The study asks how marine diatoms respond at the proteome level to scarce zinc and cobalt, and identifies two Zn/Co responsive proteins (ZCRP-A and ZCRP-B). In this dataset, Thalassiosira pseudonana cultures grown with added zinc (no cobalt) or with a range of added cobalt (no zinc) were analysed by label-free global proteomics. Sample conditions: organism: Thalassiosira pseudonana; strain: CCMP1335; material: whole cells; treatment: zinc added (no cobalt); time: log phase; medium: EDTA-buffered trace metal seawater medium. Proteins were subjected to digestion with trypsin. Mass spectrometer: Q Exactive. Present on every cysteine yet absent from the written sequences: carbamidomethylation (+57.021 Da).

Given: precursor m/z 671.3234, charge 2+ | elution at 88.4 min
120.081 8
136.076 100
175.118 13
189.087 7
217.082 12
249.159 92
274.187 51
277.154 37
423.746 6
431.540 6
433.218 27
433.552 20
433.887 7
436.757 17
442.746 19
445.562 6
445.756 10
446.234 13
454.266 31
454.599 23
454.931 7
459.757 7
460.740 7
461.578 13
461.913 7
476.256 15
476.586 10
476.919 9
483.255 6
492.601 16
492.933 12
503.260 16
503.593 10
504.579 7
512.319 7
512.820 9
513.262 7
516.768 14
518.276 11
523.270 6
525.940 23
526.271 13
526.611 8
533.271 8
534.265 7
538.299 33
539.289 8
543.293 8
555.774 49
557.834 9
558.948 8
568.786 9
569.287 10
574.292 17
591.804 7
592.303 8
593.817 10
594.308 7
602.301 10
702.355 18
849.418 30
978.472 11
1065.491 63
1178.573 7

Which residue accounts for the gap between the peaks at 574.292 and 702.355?
The interval measures 128.063 and matches glutamine (Q), residue mass 128.059.

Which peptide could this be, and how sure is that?
YLSEFQQGDVR
Estimated confidence: 0.99
Next best: -

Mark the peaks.
175.118: y(1), 274.187: y(2), 446.234: y(4), 574.292: y(5), 702.355: y(6), 849.418: y(7), 1065.491: y(9), 1178.573: y(10), 277.154: b(2), 249.159: a(2), 189.087: int. SE-CO, 217.082: int. SE, 120.081: Imm-F, 136.076: Imm-Y

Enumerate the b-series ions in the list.
b2.

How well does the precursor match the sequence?
The theoretical value, m/z 671.3253, yields a relative error of -2.9 ppm.

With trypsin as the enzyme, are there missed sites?
The peptide contains none.

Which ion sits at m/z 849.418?
m/z 849.418: y(7), the last 7 residues (FQQGDVR), charge 1+.